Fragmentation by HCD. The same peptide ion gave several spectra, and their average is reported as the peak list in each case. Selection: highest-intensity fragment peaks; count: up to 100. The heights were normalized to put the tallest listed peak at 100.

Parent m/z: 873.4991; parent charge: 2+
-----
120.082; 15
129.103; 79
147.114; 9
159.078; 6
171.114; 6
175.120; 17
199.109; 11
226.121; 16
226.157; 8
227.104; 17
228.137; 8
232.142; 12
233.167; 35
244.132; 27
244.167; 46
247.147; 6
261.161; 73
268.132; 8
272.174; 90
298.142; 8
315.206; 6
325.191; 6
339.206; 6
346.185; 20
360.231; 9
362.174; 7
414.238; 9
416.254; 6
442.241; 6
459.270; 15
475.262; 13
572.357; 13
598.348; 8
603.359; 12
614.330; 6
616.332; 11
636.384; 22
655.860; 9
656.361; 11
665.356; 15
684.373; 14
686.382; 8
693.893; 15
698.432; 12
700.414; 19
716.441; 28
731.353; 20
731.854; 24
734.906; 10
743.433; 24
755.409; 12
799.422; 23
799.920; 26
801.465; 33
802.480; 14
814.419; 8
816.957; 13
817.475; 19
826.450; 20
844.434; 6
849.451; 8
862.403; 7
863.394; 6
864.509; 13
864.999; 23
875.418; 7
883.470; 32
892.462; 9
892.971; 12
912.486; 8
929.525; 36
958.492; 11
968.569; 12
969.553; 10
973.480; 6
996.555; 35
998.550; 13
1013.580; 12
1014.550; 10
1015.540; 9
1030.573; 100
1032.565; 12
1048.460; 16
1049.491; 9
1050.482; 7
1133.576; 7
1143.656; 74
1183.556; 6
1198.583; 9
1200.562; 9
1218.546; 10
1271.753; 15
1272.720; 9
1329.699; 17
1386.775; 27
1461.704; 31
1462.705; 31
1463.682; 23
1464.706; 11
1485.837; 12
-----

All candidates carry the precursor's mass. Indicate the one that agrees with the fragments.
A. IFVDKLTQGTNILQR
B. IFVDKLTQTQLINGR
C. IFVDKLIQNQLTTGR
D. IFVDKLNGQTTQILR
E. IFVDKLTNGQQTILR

B
The b and y ions that match come to 19 for A, 22 for B, 16 for C, 16 for D and 17 for E.

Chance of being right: 99%
Assignments:
mz,ion
175.120,y1
232.142,y2
346.185,y3
459.270,y4
572.357,y5
700.414,y6
801.465,y7
929.525,y8
1030.573,y9
1143.656,y10
1271.753,y11
636.384,y11++
1386.775,y12
693.893,y12++
1485.837,y13
743.433,y13++
816.957,y14++
261.161,b2
360.231,b3
475.262,b4
603.359,b5
716.441,b6
442.241,y4-NH3
912.486,y8-NH3
734.906,y13-NH3++
698.432,b6-H2O
233.167,a2
864.509,p-H2O++
864.999,p-NH3++
228.137,IN internal
244.132,DK internal
247.147,FV internal
362.174,FVD internal
120.082,imm F
802.480,y7 isotope